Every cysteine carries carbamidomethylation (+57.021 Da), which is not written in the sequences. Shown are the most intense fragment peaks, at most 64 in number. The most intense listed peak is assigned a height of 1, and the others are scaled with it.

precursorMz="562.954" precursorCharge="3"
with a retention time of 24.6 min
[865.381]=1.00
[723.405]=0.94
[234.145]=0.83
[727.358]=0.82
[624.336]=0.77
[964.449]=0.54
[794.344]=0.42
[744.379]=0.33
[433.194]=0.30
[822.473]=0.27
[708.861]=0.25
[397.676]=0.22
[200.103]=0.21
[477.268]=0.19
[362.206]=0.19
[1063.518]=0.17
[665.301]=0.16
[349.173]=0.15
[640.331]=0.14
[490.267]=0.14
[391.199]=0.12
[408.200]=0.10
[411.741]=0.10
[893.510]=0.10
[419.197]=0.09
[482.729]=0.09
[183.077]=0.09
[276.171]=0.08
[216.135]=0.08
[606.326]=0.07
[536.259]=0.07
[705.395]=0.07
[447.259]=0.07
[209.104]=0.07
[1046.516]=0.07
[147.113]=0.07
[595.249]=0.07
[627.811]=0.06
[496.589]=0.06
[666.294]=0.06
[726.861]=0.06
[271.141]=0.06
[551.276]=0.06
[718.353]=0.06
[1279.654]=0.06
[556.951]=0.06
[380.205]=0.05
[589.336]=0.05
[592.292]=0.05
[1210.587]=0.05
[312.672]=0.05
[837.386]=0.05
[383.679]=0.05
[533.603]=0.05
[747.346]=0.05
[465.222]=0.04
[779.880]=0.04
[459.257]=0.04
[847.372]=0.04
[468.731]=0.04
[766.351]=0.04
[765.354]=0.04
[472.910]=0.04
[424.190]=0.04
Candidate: AQAHGAEEAVVFKDSK (confidence 99%)
Share of listed intensity explained: 92%; Cleavages seen: 14 of 15
Matched peaks: 147.113 [y1], 183.077 [b2-NH3], 200.103 [b2], 209.104 [internal-AH], 216.135 [y2-H2O], 234.145 [y2], 271.141 [b3], 276.171 [internal-FK], 312.672 [y5²⁺], 349.173 [y3], 362.206 [y6²⁺], 380.205 [a4], 391.199 [internal-FKD], 397.676 [b8²⁺], 408.200 [b4], 411.741 [y7²⁺], 424.190 [b9-H2O²⁺], 433.194 [b9²⁺], 447.259 [y8²⁺], 459.257 [y4-H2O], 465.222 [b5], 472.910 [y13³⁺], 477.268 [y4], 482.729 [b10²⁺], 490.267 [internal-VFKD], 496.589 [y14³⁺], 536.259 [b6], 556.951 [precursor-H2O³⁺], 606.326 [y5-H2O], 624.336 [y5], 640.331 [y12²⁺], 665.301 [b7], 705.395 [y6-H2O], 708.861 [y13²⁺], 718.353 [b14-H2O²⁺], 723.405 [y6], 727.358 [b14²⁺], 744.379 [y14²⁺], 766.351 [a8], 794.344 [b8], 822.473 [y7], 837.386 [a9], 847.372 [b9-H2O], 865.381 [b9], 893.510 [y8], 964.449 [b10], 1063.518 [b11], 1210.587 [b12], 1279.654 [y12]

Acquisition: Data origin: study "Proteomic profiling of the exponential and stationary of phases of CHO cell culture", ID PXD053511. This one is from Cricetulus griseus. The sample: strain: CHO-K1GS (non-antibody producing); material: cell pellet; medium: CD FortiCHO with 4 mM L-glutamine; treatment: cycloheximide before harvest; dose: 100 µg/ml for 5 min; time: 96 h (exponential phase). Digestion enzyme: trypsin. Instrument: Orbitrap Eclipse; fragmentation: HCD.